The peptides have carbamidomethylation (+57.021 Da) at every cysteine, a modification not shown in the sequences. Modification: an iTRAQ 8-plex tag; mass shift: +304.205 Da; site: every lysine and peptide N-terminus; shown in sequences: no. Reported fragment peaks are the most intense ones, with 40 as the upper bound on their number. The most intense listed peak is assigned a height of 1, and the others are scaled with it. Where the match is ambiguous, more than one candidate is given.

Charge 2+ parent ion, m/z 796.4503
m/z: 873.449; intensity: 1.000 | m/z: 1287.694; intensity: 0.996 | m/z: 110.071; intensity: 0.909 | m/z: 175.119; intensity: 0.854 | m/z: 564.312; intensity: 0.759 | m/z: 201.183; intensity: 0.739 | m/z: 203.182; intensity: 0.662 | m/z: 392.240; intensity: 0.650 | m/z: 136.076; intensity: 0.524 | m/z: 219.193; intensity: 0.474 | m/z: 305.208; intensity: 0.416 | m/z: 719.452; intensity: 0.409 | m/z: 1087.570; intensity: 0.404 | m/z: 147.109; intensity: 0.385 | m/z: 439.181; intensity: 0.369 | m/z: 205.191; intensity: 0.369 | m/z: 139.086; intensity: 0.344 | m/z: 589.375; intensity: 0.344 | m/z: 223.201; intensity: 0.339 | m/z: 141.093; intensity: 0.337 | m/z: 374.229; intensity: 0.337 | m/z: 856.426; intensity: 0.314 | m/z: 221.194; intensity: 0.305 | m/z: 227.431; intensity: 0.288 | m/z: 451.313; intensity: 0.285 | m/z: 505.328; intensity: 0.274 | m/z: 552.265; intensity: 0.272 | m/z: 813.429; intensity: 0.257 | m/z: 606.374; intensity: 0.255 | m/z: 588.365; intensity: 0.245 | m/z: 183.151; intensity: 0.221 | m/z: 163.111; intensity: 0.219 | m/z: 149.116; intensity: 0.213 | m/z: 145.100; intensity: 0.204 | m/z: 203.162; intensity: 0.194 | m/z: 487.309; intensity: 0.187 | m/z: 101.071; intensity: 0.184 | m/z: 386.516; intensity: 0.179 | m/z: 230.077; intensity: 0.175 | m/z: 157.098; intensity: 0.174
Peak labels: 175.119 y1 | 564.312 y4 | 873.449 y7 | 1087.570 y9 | 392.240 b1 | 505.328 b2 | 606.374 b3 | 719.452 b4 | 856.426 y7-NH3 | 487.309 b2-H2O | 588.365 b3-H2O | 439.181 int PPDE | 552.265 int PPDEI
Peptide call: SITLPPDEIFR (0.99)
Molecular formula: C66[13C]7H118N17[15N]O21; Calculated mass: 1590.8924 Da; Intensity explained: 37%; Protein match: 4'-phosphopantetheine phosphatase (PANK4, A0A452F5Y5); Residues: 19-29; Species: Capra hircus; Measured neutral mass: 1590.886 Da

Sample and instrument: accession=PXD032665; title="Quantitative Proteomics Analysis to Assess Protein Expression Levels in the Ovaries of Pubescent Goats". Biological source: Capra hircus. Digestion enzyme: trypsin. Instrument used: Q Exactive HF.